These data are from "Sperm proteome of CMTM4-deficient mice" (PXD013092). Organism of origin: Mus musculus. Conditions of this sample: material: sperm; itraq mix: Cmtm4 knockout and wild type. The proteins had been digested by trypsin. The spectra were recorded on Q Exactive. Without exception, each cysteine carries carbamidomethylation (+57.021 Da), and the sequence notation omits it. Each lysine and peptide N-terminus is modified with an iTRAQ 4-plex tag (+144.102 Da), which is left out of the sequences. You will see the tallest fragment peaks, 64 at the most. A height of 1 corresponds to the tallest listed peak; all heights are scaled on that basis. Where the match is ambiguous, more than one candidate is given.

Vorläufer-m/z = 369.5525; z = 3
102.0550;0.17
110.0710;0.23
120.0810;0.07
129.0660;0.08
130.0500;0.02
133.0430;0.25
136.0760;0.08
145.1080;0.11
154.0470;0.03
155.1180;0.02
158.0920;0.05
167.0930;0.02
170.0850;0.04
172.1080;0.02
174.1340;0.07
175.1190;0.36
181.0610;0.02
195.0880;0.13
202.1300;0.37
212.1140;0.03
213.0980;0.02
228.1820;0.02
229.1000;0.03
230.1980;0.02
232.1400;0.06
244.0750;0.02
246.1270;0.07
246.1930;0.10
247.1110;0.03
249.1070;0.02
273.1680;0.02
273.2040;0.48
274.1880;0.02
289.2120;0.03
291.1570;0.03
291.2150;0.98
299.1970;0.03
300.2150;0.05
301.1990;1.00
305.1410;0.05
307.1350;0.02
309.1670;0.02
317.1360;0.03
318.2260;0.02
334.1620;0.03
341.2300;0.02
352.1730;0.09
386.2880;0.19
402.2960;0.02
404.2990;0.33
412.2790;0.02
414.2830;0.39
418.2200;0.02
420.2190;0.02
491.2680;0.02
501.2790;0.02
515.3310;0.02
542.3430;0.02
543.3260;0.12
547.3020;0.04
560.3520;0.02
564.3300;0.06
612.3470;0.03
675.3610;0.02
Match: GVIECLK
Confidence in the match: confident, 98%
Modified residues: only the fixed ones
Matched intensity: 68%
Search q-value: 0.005
Taxon: Mus musculus
Neutral mass: 1105.636 Da
Residues whose order the peaks leave open: none
Fragment ions: 301.1990 b2; 291.2150 y1; 273.2040 a2; 414.2830 b3; 202.1300 b1; 404.2990 y2; 133.0430 C(cam) immonium; 386.2880 a3; 102.0550 E immonium; 543.3260 b4; 145.1080 cleaved tag; 174.1340 a1; 564.3300 y3; 547.3020 y3-17; 515.3310 a4; 675.3610 y4-18; 274.1880 y1-17